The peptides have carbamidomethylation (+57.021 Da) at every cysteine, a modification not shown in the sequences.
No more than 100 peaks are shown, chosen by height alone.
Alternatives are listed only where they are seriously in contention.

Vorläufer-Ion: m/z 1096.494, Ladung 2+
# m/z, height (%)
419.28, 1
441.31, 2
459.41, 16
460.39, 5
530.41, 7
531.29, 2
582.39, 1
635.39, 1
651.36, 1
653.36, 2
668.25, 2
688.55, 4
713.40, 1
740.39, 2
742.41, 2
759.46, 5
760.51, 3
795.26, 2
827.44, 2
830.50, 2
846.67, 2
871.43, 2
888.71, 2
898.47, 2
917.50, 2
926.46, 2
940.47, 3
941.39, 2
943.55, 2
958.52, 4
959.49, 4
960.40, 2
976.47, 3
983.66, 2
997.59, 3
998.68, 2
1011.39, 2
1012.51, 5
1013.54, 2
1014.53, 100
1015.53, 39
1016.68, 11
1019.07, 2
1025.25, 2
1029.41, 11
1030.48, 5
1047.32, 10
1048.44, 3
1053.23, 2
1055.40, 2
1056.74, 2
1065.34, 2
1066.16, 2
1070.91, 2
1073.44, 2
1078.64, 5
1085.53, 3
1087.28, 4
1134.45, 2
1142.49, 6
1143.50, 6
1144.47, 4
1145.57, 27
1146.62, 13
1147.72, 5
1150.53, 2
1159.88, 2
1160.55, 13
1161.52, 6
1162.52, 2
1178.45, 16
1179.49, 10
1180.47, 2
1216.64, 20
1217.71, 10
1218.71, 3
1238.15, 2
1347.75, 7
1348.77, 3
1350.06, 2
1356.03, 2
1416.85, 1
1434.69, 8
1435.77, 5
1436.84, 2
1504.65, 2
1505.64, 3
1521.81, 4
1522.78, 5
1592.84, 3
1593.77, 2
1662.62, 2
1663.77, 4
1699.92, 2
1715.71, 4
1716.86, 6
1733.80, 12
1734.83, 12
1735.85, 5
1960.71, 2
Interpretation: YASMFASSMAMPSAASAAPGASK (very high)
Modifications: none | Elemental formula: C93H146N24O31S3 | Monoisotopic mass: 2190.9748 Da | Intensity explained: 69% | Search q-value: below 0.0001 | Measured neutral mass: 2190.973 Da | Order taken from the database: Y1-F5, P12-S13, S16-A17, P19-K23
Peaks accounted for: y6 (530.41); y8 (688.55); y9 (759.46); y10 (830.50); y12 (1014.53); y13 (1145.57); y14 (1216.64); y15 (1347.75); y16 (1434.69); y17 (1521.81); y18 (1592.84); b9 (976.47); b10 (1047.32); b11 (1178.45); b18 (1733.80); y12-NH3 (997.59); b6-H2O (653.36); b7-H2O (740.39); b9-H2O (958.52); b10-H2O (1029.41); b11-H2O (1160.55); b18-H2O (1715.71); a11 (1150.53); y5 or y11++ (459.41); y6 isotope (531.29); y9 isotope (760.51); y12-NH3 isotope (998.68); y12 isotope (1015.53); b10 isotope (1048.44); y13 isotope (1146.62); b11 isotope (1179.49); y14 isotope (1217.71); y15 isotope (1348.77); y16 isotope (1435.77); y17 isotope (1522.78); y18 isotope (1593.77); b18 isotope (1734.83)

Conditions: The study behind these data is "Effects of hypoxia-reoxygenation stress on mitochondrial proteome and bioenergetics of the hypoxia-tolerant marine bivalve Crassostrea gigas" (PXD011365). Species of origin: Magallana gigas. Sample conditions: material: gill mitochondria; extract: phosphoprotein-enriched mitochondrial proteins. The digestion used trypsin. The spectra were recorded with CID fragmentation. MS2 resolution: low (0.5 m/z tolerance).